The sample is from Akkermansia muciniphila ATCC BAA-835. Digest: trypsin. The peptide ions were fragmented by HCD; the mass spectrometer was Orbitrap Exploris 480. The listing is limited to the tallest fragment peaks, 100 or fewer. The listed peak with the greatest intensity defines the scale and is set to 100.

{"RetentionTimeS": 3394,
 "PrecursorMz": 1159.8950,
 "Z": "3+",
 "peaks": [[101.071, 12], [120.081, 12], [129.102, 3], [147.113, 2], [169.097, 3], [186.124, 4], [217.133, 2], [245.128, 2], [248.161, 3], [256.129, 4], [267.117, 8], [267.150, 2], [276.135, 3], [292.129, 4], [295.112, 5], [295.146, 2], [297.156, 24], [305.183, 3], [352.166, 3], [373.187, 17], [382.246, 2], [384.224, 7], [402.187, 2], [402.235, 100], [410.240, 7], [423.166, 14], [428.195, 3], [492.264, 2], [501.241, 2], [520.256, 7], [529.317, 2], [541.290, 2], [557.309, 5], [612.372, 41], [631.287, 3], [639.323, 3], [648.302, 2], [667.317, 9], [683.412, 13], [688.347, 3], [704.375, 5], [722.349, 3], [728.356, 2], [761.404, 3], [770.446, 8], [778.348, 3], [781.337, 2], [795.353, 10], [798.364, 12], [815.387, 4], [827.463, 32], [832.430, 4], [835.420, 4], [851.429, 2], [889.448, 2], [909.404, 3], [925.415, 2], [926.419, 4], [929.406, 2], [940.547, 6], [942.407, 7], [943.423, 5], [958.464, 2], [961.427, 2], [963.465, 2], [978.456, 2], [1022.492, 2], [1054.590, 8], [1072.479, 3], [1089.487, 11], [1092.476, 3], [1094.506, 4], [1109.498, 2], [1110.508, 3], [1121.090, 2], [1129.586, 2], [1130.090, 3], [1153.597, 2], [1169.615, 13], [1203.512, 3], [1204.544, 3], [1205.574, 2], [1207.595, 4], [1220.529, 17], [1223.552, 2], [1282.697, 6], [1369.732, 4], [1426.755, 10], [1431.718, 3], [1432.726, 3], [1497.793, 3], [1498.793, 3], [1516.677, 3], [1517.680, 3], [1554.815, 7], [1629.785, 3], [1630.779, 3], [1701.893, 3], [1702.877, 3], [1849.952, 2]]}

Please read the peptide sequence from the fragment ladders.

In neutral form, the 3+ precursor at m/z 1159.8950 has a mass of 3476.663 Da.

y ladder from the C-terminus, baseline water + proton = 19.018:
y1 147.113: +128.095 = K
y2 248.161: +101.048 = T
y3 305.183: +57.022 = G
y4 402.235: +97.052 = P
y6 612.372: +210.137 = a gap, perhaps L/I + P
y7 683.412: +71.040 = A
y8 770.446: +87.034 = S
y9 827.463: +57.017 = G
y10 940.547: +113.084 = L/I
y11 1054.590: +114.043 = N
y12 1169.615: +115.025 = D
y13 1282.697: +113.082 = L/I
y14 1369.732: +87.035 = S
y15 1426.755: +57.023 = G
y16 1497.793: +71.038 = A
y17 1554.815: +57.022 = G
y18 1701.893: +147.078 = F
Going from the last y ion to the whole peptide (MH+): 1775.78 = a gap that this step does not resolve

b ladder, read from the N-terminal end, beginning with a proton (1.007):
b2 295.112: +294.105 = a gap, perhaps F + M(+15.99), or M + Y
b3 423.166: +128.054 = Q
b ion 795.353: +372.187 = a gap that this step does not resolve
b ion 1089.487: +294.134 = maybe F + F
b ion 1220.529: +131.042 = M
b ion 1516.677: +296.148 = a gap that this step does not resolve

Joining the ladders at b 1516.677 and y 1701.893: 260.11 = a gap, perhaps L/I + M(+15.99), or P + Y

From these steps alone: [294.105]Q[372.187][294.134]M[296.148][260.11]FGAGSLDNLGSA[210.137]PGTK. Mass does not tell L from I, so L stands for either.

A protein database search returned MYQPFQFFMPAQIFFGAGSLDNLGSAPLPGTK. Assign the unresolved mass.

The gap of 294.105 is MY, calculated 294.104.
The gap of 372.187 is PFQ, calculated 372.180.
The gap of 294.134 is FF, calculated 294.137.
The gap of 296.148 is PAQ, calculated 296.148.
The gap of 260.11 is IF, calculated 260.152.
The gap of 210.137 is PL, calculated 210.137.
Its calculated mass is 3476.694 Da, and the precursor gives 3476.663.

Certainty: good, 90%
Fragment annotation: 101.071 [imm Q], 120.081 [imm F], 129.102 [y1-H2O], 147.113 [y1], 169.097 [internal PA], 217.133 [internal PF-CO], 245.128 [internal PF], 248.161 [y2], 256.129 [internal SAP], 267.117 [a2], 267.150 [internal FF-CO], 276.135 [internal FQ], 292.129 [internal YQ], 295.112 [b2], 295.146 [internal FF], 297.156 [internal PAQ], 305.183 [y3], 352.166 [internal FFG], 373.187 [internal QPF], 384.224 [y4-H2O], 402.235 [y4], 410.240 [internal PAQI], 423.166 [b3], 428.195 [internal MPAQ], 520.256 [internal PFQF], 557.309 [internal PAQIF], 612.372 [y6], 683.412 [y7], 704.375 [internal PAQIFF], 770.446 [y8], 795.353 [b6], 798.364 [internal PFQFFM], 827.463 [y9], 940.547 [y10], 1054.590 [y11], 1089.487 [b8], 1121.090 [y23-NH3^2], 1129.586 [y23^2], 1130.090 [y23^2 M+1], 1169.615 [y12], 1203.512 [b9-NH3], 1220.529 [b9], 1282.697 [y13], 1369.732 [y14], 1426.755 [y15], 1497.793 [y16], 1498.793 [y16 M+1], 1516.677 [b12], 1517.680 [b12 M+1], 1554.815 [y17], 1701.893 [y18]